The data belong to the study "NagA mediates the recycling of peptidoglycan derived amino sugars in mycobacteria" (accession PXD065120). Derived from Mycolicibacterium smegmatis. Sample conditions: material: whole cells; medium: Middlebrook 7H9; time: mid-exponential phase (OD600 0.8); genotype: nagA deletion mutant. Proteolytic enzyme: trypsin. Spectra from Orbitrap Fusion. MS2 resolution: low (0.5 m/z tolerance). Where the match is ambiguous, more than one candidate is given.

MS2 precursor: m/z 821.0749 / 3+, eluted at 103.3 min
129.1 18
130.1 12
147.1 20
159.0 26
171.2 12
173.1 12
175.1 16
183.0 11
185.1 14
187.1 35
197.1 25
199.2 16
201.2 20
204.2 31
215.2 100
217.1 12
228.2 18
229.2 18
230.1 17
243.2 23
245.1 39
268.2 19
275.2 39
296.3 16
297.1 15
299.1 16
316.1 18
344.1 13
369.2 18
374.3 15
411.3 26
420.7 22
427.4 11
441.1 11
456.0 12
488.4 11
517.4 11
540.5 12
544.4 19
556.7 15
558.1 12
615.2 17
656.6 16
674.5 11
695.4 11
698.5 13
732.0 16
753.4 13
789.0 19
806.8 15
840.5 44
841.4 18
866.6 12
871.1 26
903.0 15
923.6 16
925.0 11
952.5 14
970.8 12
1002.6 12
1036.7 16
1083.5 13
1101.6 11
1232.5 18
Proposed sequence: EIADEVGATLM(+15.99)VDMAHFAGLVAGK (low) or EIADEVGATLMVDM(+15.99)AHFAGLVAGK (low)
The peaks do not settle the modification site.
Source protein: Serine hydroxymethyltransferase (glyA, A0R2V7)
Protein's organism: Mycolicibacterium smegmatis
Annotated peaks (first sequence):
a_2 215.2
y_3 275.2
y_2-NH3 187.1
y_2 204.2
b_4-H2O 411.3
b_2 243.2
y_1 147.1
y_6 544.4
y_1-H2O 129.1
y_14++ 732.0
y_18++ 903.0
y_4 374.3
y_19++ or y_10-H2O 952.5
y_11 1101.6